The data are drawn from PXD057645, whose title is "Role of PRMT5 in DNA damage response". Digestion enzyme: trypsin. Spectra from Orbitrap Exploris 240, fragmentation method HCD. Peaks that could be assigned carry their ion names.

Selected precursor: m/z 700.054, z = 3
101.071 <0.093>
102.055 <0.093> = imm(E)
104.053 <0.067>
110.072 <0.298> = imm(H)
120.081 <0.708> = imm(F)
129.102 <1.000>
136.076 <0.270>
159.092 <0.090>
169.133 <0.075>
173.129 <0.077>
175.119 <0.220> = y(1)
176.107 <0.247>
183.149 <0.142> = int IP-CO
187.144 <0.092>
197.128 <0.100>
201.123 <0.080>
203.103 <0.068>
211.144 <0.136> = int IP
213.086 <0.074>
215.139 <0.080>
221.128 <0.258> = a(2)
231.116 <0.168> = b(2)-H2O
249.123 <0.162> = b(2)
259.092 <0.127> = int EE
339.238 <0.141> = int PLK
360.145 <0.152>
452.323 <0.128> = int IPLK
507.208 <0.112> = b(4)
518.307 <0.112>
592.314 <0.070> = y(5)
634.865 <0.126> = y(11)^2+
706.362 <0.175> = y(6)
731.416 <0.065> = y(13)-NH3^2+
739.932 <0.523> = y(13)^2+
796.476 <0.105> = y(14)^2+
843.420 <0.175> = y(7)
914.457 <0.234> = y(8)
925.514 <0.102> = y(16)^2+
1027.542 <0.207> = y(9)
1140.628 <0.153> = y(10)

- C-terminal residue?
  Arginine, R.

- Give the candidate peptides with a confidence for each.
  1. FTEEIPLKILAHNNFVGR [confident, 99%]

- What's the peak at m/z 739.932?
  The ion observed at m/z 739.932 is y(13)^2+. It represents the last 13 residues (PLKILAHNNFVGR), charge 2+.

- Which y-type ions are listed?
  y1, y5, y6, y7, y8, y9, y10, y11, y13, y14 and y16.

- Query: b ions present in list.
  b2 and b4.